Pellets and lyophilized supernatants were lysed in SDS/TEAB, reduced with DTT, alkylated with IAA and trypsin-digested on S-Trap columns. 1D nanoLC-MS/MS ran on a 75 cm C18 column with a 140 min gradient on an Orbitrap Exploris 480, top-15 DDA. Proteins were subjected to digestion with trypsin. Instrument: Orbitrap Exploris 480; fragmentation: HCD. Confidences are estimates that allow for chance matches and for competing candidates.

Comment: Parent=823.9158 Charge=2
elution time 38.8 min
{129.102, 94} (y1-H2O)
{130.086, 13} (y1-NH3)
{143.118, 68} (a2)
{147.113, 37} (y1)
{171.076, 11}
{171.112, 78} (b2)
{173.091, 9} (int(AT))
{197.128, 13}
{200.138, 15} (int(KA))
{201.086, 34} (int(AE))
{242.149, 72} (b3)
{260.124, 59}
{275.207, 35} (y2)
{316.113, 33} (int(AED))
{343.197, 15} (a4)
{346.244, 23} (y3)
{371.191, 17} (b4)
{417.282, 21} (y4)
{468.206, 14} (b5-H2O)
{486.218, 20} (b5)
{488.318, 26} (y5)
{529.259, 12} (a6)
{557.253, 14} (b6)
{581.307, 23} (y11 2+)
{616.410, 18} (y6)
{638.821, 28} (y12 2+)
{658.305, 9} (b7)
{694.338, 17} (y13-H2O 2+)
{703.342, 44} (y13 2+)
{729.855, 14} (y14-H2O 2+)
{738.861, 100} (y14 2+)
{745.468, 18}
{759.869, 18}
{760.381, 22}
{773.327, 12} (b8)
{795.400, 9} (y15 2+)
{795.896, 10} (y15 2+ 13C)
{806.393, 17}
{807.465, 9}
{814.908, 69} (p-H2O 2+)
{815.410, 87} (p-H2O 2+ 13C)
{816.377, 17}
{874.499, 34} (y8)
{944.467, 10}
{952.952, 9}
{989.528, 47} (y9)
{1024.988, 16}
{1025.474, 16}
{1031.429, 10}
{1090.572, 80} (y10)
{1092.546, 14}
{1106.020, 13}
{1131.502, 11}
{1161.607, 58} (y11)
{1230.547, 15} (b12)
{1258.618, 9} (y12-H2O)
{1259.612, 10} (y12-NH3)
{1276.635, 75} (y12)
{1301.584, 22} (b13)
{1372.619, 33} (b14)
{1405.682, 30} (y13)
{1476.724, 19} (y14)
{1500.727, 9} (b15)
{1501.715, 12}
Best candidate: GLAEDATDEEKAAAKK (almost certain, 99%)
Modified residues: none
Chemical formula: C68H115N19O28
Monoisotopic mass: 1645.8159 Da
Precursor mass error: +0.7 ppm
Explained intensity: 84%
Bonds covered: 14 of 15
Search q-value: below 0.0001
Stretches of unproven order: none